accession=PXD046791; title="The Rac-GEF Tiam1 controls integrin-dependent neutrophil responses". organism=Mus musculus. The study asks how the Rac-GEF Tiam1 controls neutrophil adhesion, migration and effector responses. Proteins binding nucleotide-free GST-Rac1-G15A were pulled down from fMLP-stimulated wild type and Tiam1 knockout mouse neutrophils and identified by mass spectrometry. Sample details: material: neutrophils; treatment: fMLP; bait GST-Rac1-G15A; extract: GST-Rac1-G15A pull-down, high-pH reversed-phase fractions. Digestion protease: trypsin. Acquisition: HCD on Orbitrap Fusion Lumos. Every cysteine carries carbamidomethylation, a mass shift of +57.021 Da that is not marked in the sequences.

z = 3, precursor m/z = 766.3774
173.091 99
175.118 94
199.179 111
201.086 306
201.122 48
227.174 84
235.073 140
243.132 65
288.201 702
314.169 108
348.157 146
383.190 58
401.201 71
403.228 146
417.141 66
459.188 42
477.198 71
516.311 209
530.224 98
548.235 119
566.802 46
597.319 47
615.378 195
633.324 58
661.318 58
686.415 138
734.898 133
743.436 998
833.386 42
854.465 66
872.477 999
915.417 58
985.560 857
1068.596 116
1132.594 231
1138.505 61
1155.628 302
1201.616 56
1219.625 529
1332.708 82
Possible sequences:
  LLLEYLEEK[+27.9949]YEEHLYER - 0.25
Precursor neutral mass: 2296.110 Da
Fragment matches: 175.118 (y1+); 199.179 (a2+); 227.174 (b2+); 833.386 (y12++); 1138.505 (y8+)